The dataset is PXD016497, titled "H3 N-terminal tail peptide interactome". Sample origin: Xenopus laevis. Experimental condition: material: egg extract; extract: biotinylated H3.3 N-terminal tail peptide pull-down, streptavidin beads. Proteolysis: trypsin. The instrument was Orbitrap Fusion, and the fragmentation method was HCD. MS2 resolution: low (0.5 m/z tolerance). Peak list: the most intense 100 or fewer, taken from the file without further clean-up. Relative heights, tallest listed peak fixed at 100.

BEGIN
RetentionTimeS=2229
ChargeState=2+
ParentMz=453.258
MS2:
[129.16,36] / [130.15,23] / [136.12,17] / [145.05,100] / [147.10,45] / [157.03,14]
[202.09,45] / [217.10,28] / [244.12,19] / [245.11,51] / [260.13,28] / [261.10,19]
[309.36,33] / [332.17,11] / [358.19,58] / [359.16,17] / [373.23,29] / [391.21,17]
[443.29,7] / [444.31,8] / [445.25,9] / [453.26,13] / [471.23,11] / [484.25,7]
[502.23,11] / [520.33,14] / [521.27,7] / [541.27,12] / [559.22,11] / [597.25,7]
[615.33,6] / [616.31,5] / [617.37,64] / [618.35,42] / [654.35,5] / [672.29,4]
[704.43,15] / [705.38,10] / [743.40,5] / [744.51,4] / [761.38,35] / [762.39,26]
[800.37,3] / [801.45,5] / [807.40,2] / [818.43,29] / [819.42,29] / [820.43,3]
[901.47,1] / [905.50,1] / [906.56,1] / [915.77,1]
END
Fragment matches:
mz,ion
145.05,b2
617.37,y5
202.09,b3
147.10,y1
129.16,y1-H2O
761.38,y7
309.36,y5^2
373.23,y3
818.43,y8
260.13,y2
704.43,y6
520.33,y4
444.31,precursor-H2O^2
801.45,y8-NH3
743.40,y7-H2O
800.37,y8-H2O
Leading candidate: SGGSPFLLK
Conf.: very strong, 99%
PTMs: none
Share of listed intensity explained: 49%
Cleavages seen: 8 of 8
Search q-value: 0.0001
Neutral mass: 904.501 Da
Residues whose order the peaks leave open: none